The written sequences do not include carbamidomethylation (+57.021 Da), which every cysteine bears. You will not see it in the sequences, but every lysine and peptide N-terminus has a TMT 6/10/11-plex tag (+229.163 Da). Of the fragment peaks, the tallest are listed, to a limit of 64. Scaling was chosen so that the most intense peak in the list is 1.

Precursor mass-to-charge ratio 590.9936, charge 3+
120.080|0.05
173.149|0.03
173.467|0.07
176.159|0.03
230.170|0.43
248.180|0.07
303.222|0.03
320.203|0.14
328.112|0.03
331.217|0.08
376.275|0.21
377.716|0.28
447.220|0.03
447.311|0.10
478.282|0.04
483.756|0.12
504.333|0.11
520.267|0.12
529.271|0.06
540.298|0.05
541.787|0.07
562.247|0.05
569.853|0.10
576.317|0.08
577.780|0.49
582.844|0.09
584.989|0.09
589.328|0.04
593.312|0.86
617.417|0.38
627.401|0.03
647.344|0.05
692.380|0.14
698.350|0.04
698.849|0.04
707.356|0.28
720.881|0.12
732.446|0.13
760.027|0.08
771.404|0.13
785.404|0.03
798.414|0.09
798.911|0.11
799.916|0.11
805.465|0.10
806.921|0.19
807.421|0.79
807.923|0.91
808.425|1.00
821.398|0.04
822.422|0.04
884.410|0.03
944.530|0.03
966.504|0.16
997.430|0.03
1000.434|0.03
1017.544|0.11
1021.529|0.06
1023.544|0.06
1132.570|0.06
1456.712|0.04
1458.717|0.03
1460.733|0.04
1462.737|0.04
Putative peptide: TFDVLPDDIQK + a sodium ion in place of a proton (+21.982 Da) (site open) 90%
Protein: Methyltransferase-like protein (CTHT_0072220, G0SFV0)
Measured neutral mass: 1769.959 Da
Matched peaks:
593.31: b3+
230.17: whole tag
617.42: y3+
377.72: y4++
376.28: y1+
966.50: y6+
692.38: b4+
720.88: y10++
483.76: y6++
1017.54: b7+
504.33: y2+
805.47: b5+
584.99: p-H2O+++
331.22: b1+
540.30: y7++
120.08: imm(F)
647.34: y9++
478.28: b2+
303.22: a1+

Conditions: Organism of origin: Thermochaetoides thermophila. Conditions of this sample: strain: CGMCC 3.17990; material: mycelium; medium: CCM medium; time: 3 days growth; temperature: 30, 50 and 55 °C mixed in one TMT set; fraction: 13. Proteins were cut into peptides with trypsin. These are HCD spectra acquired on Q Exactive Plus.